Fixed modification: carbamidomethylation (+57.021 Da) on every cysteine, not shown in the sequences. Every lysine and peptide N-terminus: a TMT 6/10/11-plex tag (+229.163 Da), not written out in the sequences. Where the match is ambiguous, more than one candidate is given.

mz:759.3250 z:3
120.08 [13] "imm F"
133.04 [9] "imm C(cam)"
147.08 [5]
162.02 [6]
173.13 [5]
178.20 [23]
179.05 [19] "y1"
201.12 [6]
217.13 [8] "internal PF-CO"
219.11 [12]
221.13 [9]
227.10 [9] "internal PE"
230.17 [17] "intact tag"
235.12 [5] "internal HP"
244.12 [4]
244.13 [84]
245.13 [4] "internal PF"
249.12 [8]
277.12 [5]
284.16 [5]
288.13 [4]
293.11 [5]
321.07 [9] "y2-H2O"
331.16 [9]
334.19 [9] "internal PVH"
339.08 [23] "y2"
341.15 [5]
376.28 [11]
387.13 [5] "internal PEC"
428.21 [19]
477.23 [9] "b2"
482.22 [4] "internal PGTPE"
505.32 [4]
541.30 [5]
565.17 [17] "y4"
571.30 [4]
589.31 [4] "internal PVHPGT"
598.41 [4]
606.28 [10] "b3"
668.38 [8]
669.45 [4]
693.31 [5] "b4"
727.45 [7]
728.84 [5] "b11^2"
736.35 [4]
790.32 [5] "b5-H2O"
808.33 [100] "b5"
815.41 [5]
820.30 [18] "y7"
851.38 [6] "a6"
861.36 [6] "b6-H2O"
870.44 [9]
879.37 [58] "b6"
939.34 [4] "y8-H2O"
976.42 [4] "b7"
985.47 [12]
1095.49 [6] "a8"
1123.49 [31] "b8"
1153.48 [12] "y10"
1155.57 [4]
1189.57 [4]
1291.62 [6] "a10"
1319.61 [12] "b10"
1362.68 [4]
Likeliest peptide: SCESDAPFPVHPGTPECC (prob. 99%)
PTMs: only the fixed ones
Chemical formula: C92[13C]4H143N24[15N]O33S3
Calculated monoisotopic mass: 2274.9547 Da
Intensity explained: 60%
Protein match: Vitamin D-binding protein (Gc, P21614)
Location: 95-112
Species: Mus musculus
Observed mass: 2274.953 Da
Order not shown by the fragments: S1-C2, P9-V10, P12-T14, P15-E16

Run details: The sample originates from Mus musculus. Recorded for this sample: run type: fraction series; material: liver; genotype: Hlcs floxed; time: 24 h fasted; tmt mix: eGFP-injected control and iCre-injected Hlcs liver knockout; fraction: 11. For digestion, trypsin was used. The instrument in this experiment was Orbitrap Fusion Lumos; ions were fragmented by HCD.